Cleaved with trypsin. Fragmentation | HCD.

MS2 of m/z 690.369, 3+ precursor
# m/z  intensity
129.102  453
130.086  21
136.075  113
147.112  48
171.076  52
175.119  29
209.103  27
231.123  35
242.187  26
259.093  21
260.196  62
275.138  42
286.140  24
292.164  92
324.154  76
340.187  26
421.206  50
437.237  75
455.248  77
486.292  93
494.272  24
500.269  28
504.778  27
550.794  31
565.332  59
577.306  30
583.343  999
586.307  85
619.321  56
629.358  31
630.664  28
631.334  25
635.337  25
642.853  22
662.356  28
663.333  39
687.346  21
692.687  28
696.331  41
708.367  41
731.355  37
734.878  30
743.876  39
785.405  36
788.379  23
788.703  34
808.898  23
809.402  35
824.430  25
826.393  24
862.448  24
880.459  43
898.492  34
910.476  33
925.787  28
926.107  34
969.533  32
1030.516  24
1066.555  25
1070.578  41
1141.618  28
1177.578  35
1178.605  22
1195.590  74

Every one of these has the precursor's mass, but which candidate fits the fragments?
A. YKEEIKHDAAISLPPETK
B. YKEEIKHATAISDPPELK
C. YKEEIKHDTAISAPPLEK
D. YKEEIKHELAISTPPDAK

B - YKEEIKHATAISDPPELK. b and y ions that find a matching peak: 5 for A, 17 for B, 9 for C and 5 for D.

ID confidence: very high
Fragment assignments:
mz,ion
129.102,y1-H2O
130.086,y1-NH3
136.075,Y immonium
147.112,y1
209.103,internal-HA
242.187,y2-H2O
259.093,internal-EE
260.196,y2
275.138,b2-NH3
292.164,b2
324.154,internal-PPE
340.187,internal-PEL
421.206,b3
437.237,internal-PPEL
486.292,y4
500.269,b8(2+)
550.794,b9(2+)
565.332,y5-H2O
577.306,b10-H2O(2+)
583.343,y5
586.307,b10(2+)
631.334,y12-NH3(2+)
635.337,a5
642.853,b11(2+)
663.333,b5
734.878,b13-H2O(2+)
743.876,b13(2+)
785.405,y7
880.459,y16-H2O(2+)
898.492,y8
910.476,b7-H2O
969.533,y9
1070.578,y10
1141.618,y11